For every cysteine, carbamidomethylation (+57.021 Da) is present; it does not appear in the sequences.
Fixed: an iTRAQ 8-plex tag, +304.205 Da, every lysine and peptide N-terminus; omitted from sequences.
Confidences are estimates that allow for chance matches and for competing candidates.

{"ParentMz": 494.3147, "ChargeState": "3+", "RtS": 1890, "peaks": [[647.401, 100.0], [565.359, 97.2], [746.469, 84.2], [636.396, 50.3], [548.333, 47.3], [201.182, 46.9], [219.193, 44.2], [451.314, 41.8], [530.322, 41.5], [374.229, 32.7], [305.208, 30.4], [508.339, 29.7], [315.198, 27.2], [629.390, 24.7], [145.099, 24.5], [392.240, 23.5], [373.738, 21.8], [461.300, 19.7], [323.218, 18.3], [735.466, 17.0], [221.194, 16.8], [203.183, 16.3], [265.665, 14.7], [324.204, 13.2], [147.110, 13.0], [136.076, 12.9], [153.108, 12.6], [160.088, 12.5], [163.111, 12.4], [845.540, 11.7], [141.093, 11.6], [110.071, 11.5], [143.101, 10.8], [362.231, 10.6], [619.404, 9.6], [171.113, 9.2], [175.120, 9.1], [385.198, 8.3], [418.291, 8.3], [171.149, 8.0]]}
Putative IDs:
1. GVSVVVAGGK | confident, 99%
Modified residues: only the fixed ones; Chemical formula: C52[13C]14H117N17[15N]2O18; Precursor mass error: -0.8 ppm; Matched intensity: 56%; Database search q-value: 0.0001; Source protein: T-complex protein 1 subunit theta (C7M84_009137, A0A3R7QPD2); Taxon: Penaeus vannamei; Peptide ends: one end was not made by the enzyme; Residues whose order the peaks leave open: none
Fragment matches: 171.113 [int. VA], 362.231 [b1], 451.314 [y1], 461.300 [b2], 508.339 [y2], 530.322 [b3-H2O], 548.333 [b3], 565.359 [y3], 619.404 [a4], 629.390 [b4-H2O], 636.396 [y4], 647.401 [b4], 735.466 [y5], 746.469 [b5], 845.540 [b6]

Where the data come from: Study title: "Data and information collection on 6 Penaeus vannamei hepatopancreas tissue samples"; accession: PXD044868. The origin of the sample is Penaeus vannamei. Sample conditions: material: hepatopancreas; treatment: white spot syndrome virus infection; time: 12 h post infection. The protein sample was treated with trypsin for digestion. The peptides were measured on Q Exactive HF.